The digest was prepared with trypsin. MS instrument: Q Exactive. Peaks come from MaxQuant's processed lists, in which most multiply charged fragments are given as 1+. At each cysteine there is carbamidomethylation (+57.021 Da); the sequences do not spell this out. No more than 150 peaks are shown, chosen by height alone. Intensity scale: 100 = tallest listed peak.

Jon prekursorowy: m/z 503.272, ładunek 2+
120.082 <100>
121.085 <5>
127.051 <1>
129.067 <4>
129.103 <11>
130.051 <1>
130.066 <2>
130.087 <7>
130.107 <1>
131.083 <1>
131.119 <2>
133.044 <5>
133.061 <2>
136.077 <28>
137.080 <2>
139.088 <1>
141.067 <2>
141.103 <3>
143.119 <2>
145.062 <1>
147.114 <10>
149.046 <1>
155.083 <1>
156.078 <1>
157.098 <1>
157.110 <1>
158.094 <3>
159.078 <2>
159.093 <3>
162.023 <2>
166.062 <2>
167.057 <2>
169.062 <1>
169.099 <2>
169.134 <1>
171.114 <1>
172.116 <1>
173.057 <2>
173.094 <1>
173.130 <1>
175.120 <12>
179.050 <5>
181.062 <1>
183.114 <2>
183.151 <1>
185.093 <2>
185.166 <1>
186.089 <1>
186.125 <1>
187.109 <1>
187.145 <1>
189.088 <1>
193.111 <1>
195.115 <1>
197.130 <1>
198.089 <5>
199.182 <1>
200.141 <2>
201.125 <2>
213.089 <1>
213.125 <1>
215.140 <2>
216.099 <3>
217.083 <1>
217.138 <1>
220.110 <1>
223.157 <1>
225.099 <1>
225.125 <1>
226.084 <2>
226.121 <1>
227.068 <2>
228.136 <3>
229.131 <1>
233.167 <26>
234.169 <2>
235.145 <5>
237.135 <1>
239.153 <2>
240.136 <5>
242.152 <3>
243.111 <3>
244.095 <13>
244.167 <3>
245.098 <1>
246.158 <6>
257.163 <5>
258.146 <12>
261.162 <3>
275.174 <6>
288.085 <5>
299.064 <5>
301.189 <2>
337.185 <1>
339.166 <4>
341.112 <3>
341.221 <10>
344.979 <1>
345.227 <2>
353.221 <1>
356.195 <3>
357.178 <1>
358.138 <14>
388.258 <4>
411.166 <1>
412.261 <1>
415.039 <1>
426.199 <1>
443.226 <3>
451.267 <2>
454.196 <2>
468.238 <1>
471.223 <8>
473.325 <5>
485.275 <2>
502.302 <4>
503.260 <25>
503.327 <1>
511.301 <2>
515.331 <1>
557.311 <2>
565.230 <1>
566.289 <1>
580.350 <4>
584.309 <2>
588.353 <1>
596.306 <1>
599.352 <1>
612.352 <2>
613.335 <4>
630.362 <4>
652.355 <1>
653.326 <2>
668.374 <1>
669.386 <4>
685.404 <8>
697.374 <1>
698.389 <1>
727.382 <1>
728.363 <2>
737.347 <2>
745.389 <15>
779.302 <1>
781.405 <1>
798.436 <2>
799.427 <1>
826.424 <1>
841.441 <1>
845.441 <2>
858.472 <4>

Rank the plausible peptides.
- FLDQNLQK (almost certain, 99%)

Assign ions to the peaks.
m/z 120.082: imm(F)
m/z 121.085: imm(F) M+1
m/z 129.103: y1-H2O
m/z 130.087: y1-NH3
m/z 147.114: y1
m/z 200.141: internal NL-CO
m/z 216.099: internal DQ-CO
m/z 228.136: internal NL
m/z 233.167: a2
m/z 234.169: a2 M+1
m/z 242.152: internal LQ
m/z 243.111: internal QN
m/z 244.095: internal DQ
m/z 245.098: internal DQ M+1
m/z 257.163: y2-H2O
m/z 258.146: y2-NH3
m/z 261.162: b2
m/z 275.174: y2
m/z 356.195: internal QNL
m/z 357.178: internal LDQ
m/z 358.138: internal DQN
m/z 388.258: y3
m/z 471.223: internal LDQN
m/z 485.275: y4-NH3
m/z 613.335: y5-NH3
m/z 630.362: y5
m/z 727.382: y6-H2O
m/z 728.363: y6-NH3
m/z 745.389: y6
m/z 858.472: y7

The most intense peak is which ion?
m/z 120.082 is due to imm(F), that is, the immonium ion of phenylalanine.

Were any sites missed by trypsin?
The peptide contains none.

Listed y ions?
y1, y2, y3, y5, y6 and y7.